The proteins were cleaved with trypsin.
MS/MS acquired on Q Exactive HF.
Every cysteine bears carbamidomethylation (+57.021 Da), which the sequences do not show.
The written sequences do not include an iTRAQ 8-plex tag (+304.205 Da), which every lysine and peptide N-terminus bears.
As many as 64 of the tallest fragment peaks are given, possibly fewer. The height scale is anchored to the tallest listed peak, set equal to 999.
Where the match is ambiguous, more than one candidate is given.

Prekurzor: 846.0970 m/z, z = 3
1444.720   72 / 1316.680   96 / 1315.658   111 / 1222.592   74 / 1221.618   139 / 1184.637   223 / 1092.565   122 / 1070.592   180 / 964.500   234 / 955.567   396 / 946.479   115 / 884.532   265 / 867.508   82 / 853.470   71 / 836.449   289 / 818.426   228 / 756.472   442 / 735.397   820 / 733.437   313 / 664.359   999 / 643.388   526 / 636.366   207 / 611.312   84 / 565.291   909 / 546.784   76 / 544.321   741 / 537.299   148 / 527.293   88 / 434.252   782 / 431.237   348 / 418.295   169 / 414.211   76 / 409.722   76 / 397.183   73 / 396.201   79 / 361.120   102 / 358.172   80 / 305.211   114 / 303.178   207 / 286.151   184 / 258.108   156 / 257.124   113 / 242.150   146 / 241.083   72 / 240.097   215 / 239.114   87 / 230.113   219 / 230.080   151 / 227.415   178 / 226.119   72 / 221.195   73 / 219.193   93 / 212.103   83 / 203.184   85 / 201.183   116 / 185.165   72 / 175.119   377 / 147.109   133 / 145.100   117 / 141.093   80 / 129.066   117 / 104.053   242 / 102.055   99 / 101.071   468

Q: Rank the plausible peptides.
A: EMVATQQEMNDAQLVLQQR
Confidence: very strong, 99%
Not ruled out: n/a

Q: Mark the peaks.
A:
mz,ion
101.071,imm. Q
102.055,imm. E
104.053,imm. M
175.119,y1
212.103,int. TQ-H2O
230.113,int. TQ
240.097,int. QE-H2O
242.150,int. QL
257.124,int. QQ
258.108,int. QE
286.151,y2-NH3
303.178,y2
305.211,cleaved tag
358.172,int. TQQ
361.120,int. MND
414.211,y3-NH3
431.237,y3
434.252,b1
527.293,y4-NH3
537.299,a2
544.321,y4
565.291,b2
636.366,a3
643.388,y5
664.359,b3
735.397,b4
756.472,y6
818.426,b5-H2O
836.449,b5
867.508,y7-NH3
884.532,y7
955.567,y8
964.500,b6
1070.592,y9
1092.565,b7
1184.637,y10
1221.618,b8
1315.658,y11
1444.720,y12